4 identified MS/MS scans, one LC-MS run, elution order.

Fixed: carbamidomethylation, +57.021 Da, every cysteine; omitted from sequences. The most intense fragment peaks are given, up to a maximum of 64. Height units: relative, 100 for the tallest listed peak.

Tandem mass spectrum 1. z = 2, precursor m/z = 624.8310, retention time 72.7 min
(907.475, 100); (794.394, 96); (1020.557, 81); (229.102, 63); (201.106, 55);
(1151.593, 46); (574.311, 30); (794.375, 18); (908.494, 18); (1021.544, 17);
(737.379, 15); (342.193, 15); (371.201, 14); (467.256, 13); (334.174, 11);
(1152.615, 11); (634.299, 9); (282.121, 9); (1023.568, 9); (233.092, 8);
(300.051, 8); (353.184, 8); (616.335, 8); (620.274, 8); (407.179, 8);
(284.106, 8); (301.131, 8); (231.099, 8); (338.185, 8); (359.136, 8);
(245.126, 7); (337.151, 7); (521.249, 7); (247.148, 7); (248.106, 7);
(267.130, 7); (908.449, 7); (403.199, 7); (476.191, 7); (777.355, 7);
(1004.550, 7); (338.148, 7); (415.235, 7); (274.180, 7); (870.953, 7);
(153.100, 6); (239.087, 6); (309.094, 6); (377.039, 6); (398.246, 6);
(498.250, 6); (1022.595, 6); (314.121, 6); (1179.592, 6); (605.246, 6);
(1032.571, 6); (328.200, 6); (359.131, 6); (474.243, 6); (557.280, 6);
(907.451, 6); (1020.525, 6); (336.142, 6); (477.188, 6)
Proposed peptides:
#1 PMILGYWNVR [98%]
Annotation:
201.106  a2
229.102  b2
301.131  int WN
334.174  int LGY
371.201  y3-NH3
415.235  int MILG
557.280  y4-NH3
574.311  y4
737.379  y5
777.355  y6-NH3
794.394  y6
907.475  y7
1020.557  y8
1151.593  y9

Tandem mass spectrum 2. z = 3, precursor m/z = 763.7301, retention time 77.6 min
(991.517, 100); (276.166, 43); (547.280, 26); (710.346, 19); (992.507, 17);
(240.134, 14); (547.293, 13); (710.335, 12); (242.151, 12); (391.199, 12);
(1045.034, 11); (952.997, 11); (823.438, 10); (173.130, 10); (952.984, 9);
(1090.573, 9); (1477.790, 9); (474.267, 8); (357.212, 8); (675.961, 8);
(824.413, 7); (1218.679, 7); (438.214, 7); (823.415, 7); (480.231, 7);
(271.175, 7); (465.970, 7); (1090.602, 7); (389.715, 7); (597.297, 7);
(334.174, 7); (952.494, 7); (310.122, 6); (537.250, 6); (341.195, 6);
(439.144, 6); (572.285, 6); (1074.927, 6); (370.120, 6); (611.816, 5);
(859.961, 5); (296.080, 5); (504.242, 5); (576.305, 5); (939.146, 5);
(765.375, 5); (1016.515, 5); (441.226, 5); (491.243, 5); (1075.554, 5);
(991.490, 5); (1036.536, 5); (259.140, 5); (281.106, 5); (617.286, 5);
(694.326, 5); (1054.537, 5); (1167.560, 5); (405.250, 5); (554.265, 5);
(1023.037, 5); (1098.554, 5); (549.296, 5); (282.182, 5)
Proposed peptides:
#1 SLGQWLQEEKVPAIYGVDTR [99%]
Annotation:
173.130  a2
240.134  b3-H2O
242.151  int LQ
259.140  y2-NH3
276.166  y2
282.182  int PAI
334.174  int IYG
357.212  int EKV
391.199  y3
547.280  y5
554.265  b5-H2O
572.285  b5
710.346  y6
823.438  y7
952.494  y16++
952.997  y16++ isotope
991.517  y9
1016.515  y17++
1036.536  y18-NH3++
1045.034  y18++
1090.602  y10
1218.679  y11

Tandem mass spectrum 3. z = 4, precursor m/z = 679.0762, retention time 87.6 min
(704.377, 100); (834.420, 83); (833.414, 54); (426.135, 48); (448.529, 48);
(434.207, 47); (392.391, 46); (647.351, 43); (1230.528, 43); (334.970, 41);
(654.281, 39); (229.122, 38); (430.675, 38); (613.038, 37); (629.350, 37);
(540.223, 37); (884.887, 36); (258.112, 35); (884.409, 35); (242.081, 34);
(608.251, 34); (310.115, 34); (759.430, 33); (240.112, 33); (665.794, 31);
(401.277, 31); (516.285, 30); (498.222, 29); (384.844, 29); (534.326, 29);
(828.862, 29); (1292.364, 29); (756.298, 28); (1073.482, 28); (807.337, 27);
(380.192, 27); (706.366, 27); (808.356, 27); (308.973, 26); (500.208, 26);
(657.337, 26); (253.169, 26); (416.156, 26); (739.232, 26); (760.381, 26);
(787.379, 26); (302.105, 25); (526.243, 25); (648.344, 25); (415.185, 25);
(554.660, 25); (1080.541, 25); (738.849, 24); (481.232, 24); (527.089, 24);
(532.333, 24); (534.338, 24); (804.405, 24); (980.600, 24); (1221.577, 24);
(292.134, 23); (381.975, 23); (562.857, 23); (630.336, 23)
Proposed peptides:
#1 KDYHIEEGEEVFYQLEGDMILR [90%]
Annotation:
380.192  int HIE
415.185  int GEEV
416.156  int DYH
526.243  b4-H2O
532.333  y4
629.350  y5-H2O
630.336  y5-NH3
647.351  y5
657.337  b5
704.377  y6
738.849  b12++
833.414  y7
884.409  b14++
1230.528  b10

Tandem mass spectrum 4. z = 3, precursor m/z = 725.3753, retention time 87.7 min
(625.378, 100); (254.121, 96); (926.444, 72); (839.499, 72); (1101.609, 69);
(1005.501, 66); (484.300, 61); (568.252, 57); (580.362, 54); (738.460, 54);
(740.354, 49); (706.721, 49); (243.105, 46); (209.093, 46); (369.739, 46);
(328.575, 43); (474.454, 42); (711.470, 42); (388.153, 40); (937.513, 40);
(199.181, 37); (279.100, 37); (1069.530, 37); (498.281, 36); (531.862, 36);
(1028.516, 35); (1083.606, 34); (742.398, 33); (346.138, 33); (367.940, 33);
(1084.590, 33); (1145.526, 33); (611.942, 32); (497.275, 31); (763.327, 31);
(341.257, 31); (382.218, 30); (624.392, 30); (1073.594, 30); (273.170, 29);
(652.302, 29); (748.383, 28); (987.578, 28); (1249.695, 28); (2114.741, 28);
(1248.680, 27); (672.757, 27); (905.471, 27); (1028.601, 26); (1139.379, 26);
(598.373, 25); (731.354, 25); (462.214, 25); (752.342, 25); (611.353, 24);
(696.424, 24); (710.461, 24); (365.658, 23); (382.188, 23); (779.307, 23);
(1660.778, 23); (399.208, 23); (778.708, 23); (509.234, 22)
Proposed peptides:
#1 RNQLLLEFSFWNEPQPR [90%]
Annotation:
254.121  b2-NH3
369.739  b6++
382.188  b3-NH3
382.218  y3-H2O
399.208  b3
497.275  y4
568.252  int FSFW
625.378  b5
710.461  a6
738.460  b6
740.354  y6
926.444  y7
1083.606  b9-H2O
1084.590  b9-NH3
1101.609  b9
1248.680  b10

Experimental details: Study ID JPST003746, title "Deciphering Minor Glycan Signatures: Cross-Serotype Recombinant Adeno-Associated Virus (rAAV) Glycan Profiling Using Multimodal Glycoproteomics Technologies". Sample details: organism: adeno-associated virus (recombinant vector); strain: AAV serotype 9; material: purified recombinant AAV vector preparation. Digested with trypsin. The mass spectrometer used for acquisition was timsTOF fleX MALDI-2.